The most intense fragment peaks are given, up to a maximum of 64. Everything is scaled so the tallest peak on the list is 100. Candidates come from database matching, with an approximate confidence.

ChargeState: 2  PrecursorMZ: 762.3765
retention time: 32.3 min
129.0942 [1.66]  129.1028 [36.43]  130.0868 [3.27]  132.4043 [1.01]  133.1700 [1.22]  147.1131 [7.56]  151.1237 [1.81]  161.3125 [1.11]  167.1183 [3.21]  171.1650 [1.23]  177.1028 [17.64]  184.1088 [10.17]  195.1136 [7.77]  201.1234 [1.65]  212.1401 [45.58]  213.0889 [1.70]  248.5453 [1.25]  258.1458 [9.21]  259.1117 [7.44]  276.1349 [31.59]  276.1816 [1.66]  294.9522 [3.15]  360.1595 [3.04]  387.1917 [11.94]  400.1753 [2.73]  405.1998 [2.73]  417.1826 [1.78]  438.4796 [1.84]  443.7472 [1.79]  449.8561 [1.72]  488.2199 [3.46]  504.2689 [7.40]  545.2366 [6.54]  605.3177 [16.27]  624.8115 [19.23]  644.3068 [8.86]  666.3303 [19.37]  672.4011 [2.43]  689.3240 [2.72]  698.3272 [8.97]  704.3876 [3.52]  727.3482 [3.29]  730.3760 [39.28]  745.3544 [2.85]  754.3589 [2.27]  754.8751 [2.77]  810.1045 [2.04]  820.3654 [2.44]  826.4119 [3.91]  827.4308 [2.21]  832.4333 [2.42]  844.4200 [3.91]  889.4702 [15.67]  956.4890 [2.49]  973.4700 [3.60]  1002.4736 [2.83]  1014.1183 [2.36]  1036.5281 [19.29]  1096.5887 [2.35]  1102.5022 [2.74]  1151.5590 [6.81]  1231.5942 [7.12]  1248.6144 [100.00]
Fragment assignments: 1248.6144: b11 | 212.1401: b2-64 | 730.3760: prec-64^2 | 129.1028: y1-18 | 276.1349: b2 | 666.3303: y12-64^2 | 1036.5281: y9 | 624.8115: b11^2 | 605.3177: y5 | 889.4702: y8 | 387.1917: y3-18 | 258.1458: y2-18 | 698.3272: y12^2 | 644.3068: int PDFGQV | 147.1131: y1 | 259.1117: b2-17 | 504.2689: y4 | 1231.5942: y11-17 | 1151.5590: y10 | 545.2366: int PDFGQ | 704.3876: y6 | 488.2199: b4 | 130.0868: y1-17 | 360.1595: int PDF | 1002.4736: b9-18 | 405.1998: y3 | 689.3240: b12^2 | 956.4890: b9-64 | 820.3654: b7 | 832.4333: y7 | 213.0889: int PD | 201.1234: int VT
Call: KM(ox)PDFGQVTVEEK 0.99
Modified residues: oxidation on M2; Intensity explained: 82%; Bond coverage: 12 of 12; Source protein: Zinc finger protein 3 (ZNF3, P17036); Position in protein: 151-163; Organism: Homo sapiens; Stretches of unproven order: none

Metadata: The specimen is from Homo sapiens. The digest was prepared with trypsin. Which fragmentation method? HCD.